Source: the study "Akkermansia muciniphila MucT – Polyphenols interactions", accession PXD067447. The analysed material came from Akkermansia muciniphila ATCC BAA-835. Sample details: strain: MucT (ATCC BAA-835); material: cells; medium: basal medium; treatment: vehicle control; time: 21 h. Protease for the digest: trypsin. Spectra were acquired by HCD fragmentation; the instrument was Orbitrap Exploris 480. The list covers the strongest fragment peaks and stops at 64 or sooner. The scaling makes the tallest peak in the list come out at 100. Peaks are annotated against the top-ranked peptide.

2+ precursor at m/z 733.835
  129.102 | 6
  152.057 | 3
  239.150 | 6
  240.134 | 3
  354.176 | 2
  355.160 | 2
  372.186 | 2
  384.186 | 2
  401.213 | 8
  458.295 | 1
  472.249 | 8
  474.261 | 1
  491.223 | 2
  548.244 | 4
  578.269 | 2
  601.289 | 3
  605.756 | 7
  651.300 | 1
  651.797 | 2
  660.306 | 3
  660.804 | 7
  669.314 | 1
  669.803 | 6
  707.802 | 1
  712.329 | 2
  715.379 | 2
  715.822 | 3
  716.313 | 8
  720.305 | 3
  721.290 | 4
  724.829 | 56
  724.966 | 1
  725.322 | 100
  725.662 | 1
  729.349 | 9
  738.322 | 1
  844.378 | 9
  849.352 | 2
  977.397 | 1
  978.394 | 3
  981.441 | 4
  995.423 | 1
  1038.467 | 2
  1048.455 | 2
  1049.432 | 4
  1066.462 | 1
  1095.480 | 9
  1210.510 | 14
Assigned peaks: 239.150 = b2-H2O, 240.134 = b2-NH3, 354.176 = b3-H2O, 355.160 = b3-NH3, 372.186 = b3, 384.186 = y3-NH3, 401.213 = y3, 472.249 = y4, 491.223 = y8++, 548.244 = y10++, 601.289 = y5, 605.756 = y11++, 651.300 = b12-H2O++, 651.797 = b12-NH3++, 660.306 = b12++, 660.804 = y12-H2O++, 669.803 = y12++, 712.329 = y6-NH3, 720.305 = b7-H2O, 721.290 = b7-NH3, 724.829 = precursor-H2O++, 725.322 = precursor-NH3++, 729.349 = y6, 738.322 = b7, 844.378 = y7, 849.352 = b8-NH3, 977.397 = b9-H2O, 978.394 = b9-NH3, 981.441 = y8, 995.423 = b9, 1038.467 = y9, 1048.455 = b10-H2O, 1049.432 = b10-NH3, 1066.462 = b10, 1095.480 = y10, 1210.510 = y11
Top candidate: QKDGGHDQEAPRE - 99%
Modifications: none
Formula: C58H91N21O24
Monoisotopic mass: 1465.6546 Da
Bonds covered: 11 of 12
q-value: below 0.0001
Protein: Uncharacterized protein (Amuc_1959, B2UNQ6)
Protein positions: 64-76
Organism: Akkermansia muciniphila